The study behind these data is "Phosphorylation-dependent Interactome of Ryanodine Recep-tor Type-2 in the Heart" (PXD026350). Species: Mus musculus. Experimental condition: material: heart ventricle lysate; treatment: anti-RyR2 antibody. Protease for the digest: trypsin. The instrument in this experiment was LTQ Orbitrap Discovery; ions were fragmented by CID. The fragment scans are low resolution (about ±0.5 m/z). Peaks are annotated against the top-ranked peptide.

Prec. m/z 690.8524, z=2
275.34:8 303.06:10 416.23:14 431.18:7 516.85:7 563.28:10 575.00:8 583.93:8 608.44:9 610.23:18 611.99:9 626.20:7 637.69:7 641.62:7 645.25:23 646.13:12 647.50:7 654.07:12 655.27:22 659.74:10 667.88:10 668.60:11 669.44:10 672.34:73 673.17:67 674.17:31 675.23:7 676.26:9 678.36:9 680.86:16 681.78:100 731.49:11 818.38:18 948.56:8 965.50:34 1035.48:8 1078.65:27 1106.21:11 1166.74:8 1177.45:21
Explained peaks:
303.06 → b2
416.23 → b3
563.28 → b4
681.78 → parent-H2O^2+
731.49 → y8
818.38 → y9
965.50 → y10
1035.48 → b9
1078.65 → y11
1177.45 → b11
Best candidate: [+57.0215]-NMLFSGTNIAAGK
P(correct): 0.70
Precursor neutral mass: 1379.690 Da